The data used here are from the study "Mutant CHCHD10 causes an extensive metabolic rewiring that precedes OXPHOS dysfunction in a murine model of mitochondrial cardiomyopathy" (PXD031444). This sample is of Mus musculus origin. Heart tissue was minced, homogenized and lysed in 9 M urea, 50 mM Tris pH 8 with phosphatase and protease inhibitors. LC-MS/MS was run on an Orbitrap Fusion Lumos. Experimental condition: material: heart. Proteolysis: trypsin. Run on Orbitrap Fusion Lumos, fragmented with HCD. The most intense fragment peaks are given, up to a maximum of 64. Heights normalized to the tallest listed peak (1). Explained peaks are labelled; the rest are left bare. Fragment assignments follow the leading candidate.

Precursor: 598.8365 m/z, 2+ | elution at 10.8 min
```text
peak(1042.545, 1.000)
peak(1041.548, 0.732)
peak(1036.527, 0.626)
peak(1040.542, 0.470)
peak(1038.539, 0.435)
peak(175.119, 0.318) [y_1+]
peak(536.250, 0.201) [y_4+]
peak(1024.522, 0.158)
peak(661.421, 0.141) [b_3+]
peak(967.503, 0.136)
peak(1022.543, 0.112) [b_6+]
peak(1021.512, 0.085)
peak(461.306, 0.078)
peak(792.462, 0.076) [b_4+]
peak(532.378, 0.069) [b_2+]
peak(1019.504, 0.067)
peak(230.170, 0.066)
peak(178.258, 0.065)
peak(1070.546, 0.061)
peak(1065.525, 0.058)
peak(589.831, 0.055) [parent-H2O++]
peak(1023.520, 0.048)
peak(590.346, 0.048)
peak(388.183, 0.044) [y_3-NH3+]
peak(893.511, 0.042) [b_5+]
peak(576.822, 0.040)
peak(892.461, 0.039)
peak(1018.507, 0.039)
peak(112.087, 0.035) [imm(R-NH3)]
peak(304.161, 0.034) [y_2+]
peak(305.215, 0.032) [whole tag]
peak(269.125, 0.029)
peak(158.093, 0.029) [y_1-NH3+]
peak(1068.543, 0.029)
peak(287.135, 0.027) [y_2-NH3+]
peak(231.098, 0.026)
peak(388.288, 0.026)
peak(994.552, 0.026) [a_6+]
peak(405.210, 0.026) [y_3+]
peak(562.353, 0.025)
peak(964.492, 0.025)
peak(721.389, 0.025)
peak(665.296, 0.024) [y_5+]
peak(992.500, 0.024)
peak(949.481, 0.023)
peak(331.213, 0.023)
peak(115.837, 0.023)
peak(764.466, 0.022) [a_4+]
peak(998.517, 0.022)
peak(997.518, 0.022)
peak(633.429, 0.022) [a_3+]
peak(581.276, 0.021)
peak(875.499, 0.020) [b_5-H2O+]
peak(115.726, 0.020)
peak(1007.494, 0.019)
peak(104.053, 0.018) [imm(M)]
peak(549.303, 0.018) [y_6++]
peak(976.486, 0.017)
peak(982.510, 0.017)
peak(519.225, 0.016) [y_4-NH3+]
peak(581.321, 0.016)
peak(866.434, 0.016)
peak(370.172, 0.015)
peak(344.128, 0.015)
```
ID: VK[TMTpro]EMTER
Confidence in the match: 99%
Modifications: a TMTpro tag on K2
Elemental formula: C44[13C]7H90N12[15N]2O16S
Mass error: +2.4 ppm
Matched intensity: 23%
Bonds covered: 6 of 6
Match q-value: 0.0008
Residues whose order the peaks leave open: none